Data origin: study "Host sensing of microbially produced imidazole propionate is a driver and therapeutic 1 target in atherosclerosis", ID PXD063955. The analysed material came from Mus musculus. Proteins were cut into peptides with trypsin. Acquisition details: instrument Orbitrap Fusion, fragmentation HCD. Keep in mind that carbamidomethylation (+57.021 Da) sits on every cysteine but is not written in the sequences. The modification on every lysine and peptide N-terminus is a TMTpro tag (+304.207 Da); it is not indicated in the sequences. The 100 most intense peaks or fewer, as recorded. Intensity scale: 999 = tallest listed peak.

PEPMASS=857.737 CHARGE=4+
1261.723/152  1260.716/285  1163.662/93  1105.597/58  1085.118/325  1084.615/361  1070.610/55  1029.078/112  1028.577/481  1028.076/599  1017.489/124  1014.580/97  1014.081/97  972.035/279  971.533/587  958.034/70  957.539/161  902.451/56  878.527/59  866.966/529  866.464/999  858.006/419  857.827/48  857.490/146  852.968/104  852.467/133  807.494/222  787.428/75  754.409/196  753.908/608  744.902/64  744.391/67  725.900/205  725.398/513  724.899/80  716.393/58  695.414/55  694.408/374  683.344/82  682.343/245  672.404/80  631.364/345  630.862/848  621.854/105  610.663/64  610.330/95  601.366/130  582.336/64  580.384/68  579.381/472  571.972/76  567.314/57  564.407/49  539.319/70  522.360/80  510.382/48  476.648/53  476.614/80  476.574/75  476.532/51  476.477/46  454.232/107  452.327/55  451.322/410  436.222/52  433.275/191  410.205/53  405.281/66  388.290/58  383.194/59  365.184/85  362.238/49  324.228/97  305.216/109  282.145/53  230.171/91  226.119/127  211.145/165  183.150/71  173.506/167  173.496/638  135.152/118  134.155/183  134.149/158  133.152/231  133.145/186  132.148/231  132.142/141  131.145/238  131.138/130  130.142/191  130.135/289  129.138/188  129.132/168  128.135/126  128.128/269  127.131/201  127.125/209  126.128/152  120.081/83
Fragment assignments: reporter ion at 126.128; reporter ion at 127.125; reporter ion at 127.131; reporter ion at 128.128; reporter ion at 128.135; reporter ion at 129.132; reporter ion at 129.138; reporter ion at 130.135; reporter ion at 130.142; reporter ion at 131.138; reporter ion at 131.145; reporter ion at 132.142; reporter ion at 132.148; reporter ion at 133.145; reporter ion at 133.152; reporter ion at 134.149; reporter ion at 134.155; reporter ion at 135.152; int(PL-CO) at 183.150; int(PL) at 211.145; int(PQ) at 226.119; int(PPS) at 282.145; cleaved tag at 305.216; int(PLL) at 324.228; b1 at 362.238; int(PPST) at 383.194; a2 at 405.281; b2 at 433.275; y1 at 451.322; y1 iso1 at 452.327; int(PPSTA) at 454.232; y2 at 522.360; int(PPSTAL) at 567.314; y3 at 579.381; y3 iso1 at 580.384; y9(2+) at 582.336; b4 at 601.366; y10-H2O(2+) at 621.854; y10(2+) at 630.862; y10(2+) iso1 at 631.364; b5 at 672.404; y4 at 694.408; y4 iso1 at 695.414; b9-H2O(2+) at 716.393; b9(2+) at 725.398; b9(2+) iso1 at 725.900; b10-H2O(2+) at 744.902; b10(2+) at 753.908; b10(2+) iso1 at 754.409; b6 at 787.428; y5 at 807.494; b12(2+) at 866.464; b12(2+) iso1 at 866.966; y6 at 878.527; b7 at 902.451; b14(2+) at 971.533; b14(2+) iso1 at 972.035; b8 at 1017.489; b15(2+) at 1028.076; b15(2+) iso1 at 1028.577; b15(2+) iso2 at 1029.078; b16(2+) at 1084.615; b16(2+) iso1 at 1085.118; y9 at 1163.662; y10 at 1260.716; y10 iso1 at 1261.723
Candidate peptides:
1. GAPAADDDKGPQPLLLPPSTALDGAK (confidence 0.99)
Chemical formula: C134[13C]21H254N32[15N]6O47
Theoretical neutral mass: 3426.9180 Da
Species: Mus musculus
Precursor neutral mass: 3426.919 Da